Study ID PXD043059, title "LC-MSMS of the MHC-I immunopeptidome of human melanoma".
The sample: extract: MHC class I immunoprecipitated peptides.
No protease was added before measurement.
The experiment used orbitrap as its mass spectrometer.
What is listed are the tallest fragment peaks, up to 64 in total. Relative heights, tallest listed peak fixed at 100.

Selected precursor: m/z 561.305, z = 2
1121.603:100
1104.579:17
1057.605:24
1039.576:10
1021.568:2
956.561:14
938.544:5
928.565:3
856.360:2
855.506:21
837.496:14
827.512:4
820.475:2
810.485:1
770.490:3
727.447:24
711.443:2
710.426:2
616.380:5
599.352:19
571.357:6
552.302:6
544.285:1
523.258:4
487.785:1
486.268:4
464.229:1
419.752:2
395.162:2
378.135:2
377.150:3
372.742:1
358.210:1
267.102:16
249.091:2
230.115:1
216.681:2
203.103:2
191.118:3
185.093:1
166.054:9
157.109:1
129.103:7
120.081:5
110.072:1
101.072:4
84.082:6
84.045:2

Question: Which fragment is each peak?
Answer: 84.045 Imm-E-H2O; 84.082 Imm-K-NH3; 101.072 Imm-Q; 166.054 y1; 203.103 y2-CH4SO; 249.091 y2-H2O; 267.102 y2; 358.210 int. KQT; 377.150 y3-H2O; 378.135 y3-NH3; 395.162 y3; 486.268 b4; 523.258 y4; 552.302 precursor-H2O(2+); 571.357 a5; 599.352 b5; 710.426 b6-NH3; 727.447 b6; 827.512 a7; 837.496 b7-H2O; 855.506 b7; 928.565 a8; 938.544 b8-H2O; 956.561 b8; 1121.603 precursor

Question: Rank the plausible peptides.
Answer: {"RETVIKQTM[Oxidation]": "99%"}